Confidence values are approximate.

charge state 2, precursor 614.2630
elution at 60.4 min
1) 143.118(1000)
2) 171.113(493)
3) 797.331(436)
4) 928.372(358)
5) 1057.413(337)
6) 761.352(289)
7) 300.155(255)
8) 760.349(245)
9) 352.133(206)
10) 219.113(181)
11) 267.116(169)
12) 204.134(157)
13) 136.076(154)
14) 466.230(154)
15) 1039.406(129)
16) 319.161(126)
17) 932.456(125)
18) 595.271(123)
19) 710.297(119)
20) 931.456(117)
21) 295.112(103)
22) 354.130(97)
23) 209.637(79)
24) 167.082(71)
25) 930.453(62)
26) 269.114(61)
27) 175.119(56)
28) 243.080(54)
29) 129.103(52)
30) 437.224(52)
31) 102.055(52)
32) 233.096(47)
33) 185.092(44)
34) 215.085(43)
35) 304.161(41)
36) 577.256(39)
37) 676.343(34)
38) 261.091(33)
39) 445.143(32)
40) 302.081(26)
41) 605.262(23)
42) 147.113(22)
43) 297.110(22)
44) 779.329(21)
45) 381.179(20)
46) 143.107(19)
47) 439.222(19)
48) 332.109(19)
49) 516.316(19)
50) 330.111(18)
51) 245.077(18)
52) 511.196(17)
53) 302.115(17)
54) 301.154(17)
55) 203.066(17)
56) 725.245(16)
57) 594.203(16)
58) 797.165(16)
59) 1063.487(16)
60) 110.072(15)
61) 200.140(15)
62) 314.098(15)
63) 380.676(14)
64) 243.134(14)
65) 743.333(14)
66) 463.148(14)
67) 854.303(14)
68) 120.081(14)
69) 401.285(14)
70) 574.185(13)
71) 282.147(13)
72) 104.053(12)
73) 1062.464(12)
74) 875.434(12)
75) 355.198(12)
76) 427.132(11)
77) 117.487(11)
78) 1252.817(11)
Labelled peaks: y1 = 147.113, y2 = 204.134, y3 = 319.161, y4 = 466.230, y5 = 595.271, y6 = 710.297, y7 = 797.331, y8 = 928.372, y9 = 1057.413, b2 = 171.113, b3 = 300.155, y1-H2O = 129.103, y3-H2O = 301.154, y5-H2O = 577.256, y9-H2O = 1039.406, b3-H2O = 282.147, a2 = 143.118, parent-H2O 2+ = 605.262, internal SD = 203.066, internal EM-CO = 233.096, internal EM-H2O = 243.080, internal IE = 243.134, internal DE = 245.077, internal EM = 261.091, internal SDE-H2O = 314.098, internal SDE = 332.109, internal EMSD = 463.148, immonium E = 102.055, immonium M = 104.053, immonium F = 120.081
Best match: GIEMSDEFDGK
Reliability: 99%
Molecular formula: C51H78N12O21S
Bonds covered: 9 of 10
Measured neutral mass: 1226.511 Da
Residues whose order the peaks leave open: G1-I2

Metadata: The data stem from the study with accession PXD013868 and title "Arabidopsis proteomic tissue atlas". Sample species: Arabidopsis thaliana. Protease for the digest: trypsin. Tandem mass spectra were obtained on Q Exactive HF by means of HCD fragmentation.